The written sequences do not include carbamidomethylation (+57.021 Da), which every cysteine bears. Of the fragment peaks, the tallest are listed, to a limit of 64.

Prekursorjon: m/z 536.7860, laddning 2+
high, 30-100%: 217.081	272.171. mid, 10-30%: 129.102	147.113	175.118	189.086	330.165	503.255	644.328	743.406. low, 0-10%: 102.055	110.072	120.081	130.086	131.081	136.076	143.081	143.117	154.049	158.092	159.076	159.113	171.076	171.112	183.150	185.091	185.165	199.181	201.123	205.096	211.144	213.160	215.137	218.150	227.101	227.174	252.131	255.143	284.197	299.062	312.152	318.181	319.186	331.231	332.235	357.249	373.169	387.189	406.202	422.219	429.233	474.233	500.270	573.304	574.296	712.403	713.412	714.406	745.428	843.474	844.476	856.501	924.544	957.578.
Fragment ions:
ion	m/z
y1 +R	175.12
y2 +P	272.17
y4 +SD	474.23
y5 +V	573.30
y6 +A	644.33
y7 +V	743.41
y8 +L	856.50
b2 +SE	217.08
b3 +L	330.17
b4 +V	429.23
b5 +A	500.27
y1-17	158.09
y2-17	255.14
b3-18	312.15
a2	189.09
VA-28 internal	143.12
VA internal	171.11
LV-28 internal	185.17
LV internal	213.16
LVA internal	284.20
AVSD internal	373.17
imm(E)	102.06
Best hit: SELVAVSDPR
Certainty: confident
Calculated monoisotopic mass: 1071.5560 Da
Precursor error: +1.3 ppm
Intensity explained: 58%
Bond coverage: 7 of 9
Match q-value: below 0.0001
Measured neutral mass: 1071.557 Da

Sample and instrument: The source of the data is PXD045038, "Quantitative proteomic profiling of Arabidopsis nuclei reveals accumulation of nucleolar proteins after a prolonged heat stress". The sample was taken from Arabidopsis thaliana. Sample conditions: strain: Col-0; material: seedling nuclei; time: 15-day-old seedlings; medium: MS medium with 1% sucrose; extract: nuclear protein extract. Protease used: trypsin. The mass spectrometer was Q Exactive Plus.